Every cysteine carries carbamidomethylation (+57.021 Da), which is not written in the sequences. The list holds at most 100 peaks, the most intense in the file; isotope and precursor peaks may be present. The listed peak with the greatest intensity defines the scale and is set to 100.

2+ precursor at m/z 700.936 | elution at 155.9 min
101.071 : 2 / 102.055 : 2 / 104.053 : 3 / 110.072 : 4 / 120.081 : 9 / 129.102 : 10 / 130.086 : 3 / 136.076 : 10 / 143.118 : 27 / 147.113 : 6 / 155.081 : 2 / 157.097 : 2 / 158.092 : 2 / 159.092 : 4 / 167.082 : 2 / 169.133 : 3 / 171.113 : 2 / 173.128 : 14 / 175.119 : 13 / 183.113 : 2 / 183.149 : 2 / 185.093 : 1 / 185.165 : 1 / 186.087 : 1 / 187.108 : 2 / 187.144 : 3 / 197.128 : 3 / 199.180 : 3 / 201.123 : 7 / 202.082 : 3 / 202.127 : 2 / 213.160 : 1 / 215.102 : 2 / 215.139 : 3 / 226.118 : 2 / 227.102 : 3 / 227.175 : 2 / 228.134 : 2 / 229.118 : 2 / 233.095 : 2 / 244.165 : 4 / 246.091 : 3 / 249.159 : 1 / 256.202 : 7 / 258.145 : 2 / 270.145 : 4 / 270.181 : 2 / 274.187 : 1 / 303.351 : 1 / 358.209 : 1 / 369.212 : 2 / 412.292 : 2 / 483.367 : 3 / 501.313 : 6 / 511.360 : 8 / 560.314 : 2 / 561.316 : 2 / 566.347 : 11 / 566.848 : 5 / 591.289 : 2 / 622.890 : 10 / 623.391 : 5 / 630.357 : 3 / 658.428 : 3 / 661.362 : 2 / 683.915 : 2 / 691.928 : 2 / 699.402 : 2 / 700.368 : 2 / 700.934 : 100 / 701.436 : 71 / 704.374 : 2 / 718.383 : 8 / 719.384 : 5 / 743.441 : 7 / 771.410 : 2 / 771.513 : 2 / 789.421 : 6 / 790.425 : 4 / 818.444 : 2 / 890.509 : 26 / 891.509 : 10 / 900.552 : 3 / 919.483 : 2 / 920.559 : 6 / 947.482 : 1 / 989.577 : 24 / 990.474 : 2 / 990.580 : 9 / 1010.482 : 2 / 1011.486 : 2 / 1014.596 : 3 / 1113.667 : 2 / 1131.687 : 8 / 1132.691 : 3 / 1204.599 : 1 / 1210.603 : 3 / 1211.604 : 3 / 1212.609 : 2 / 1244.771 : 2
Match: GVLKIFLENVIR, high, 99%
Formula: C66H113N17O16; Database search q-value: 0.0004; Residues the ladder does not order: G1-V2, K4-I5
Interpreted peaks:
* 700.93 = parent++
* 701.44 = parent++ iso1
* 890.51 = y_7
* 175.12 = y_1
* 566.35 = y_9++
* 129.10 = a_2
* 622.89 = y_10++
* 891.51 = y_7 iso1
* 120.08 = immonium F
* 511.36 = b_5
* 1131.69 = y_9
* 743.44 = y_6
* 501.31 = y_4
* 623.39 = y_10++ iso1
* 566.85 = y_9++ iso1
* 1132.69 = y_9 iso1
* 630.36 = y_5
* 658.43 = b_6
* 483.37 = a_5
* 1014.60 = b_9
* 900.55 = b_8
* 102.06 = immonium E
* 270.18 = b_3
* 771.51 = b_7
* 1113.67 = b_10
* 1244.77 = y_10
* 157.10 = b_2
* 158.09 = y_1-NH3
* 691.93 = parent-H2O++

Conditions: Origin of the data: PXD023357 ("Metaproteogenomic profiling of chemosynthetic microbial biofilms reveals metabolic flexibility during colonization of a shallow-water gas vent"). Metaproteogenomic study of filamentous chemosynthetic microbial biofilms at a shallow-water CO2/H2S gas vent, comparing a young biofilm (grown 4 days on glass slides) with an established filament community on rocks. One sample of each stage was analysed by label-free metaproteomics, with metagenomes used for protein identification. Sample conditions: organism: microbial mat metagenome (Epsilon- and Gammaproteobacteria); material: filamentous microbial biofilm; setting: shallow-water marine gas vent, about 3 m depth; extract: total protein, Laemmli buffer and urea, in-gel trypsin digest; method: label-free nanoLC-MS/MS, C18, Q Exactive HF, data-dependent acquisition. Proteins were proteolysed with trypsin.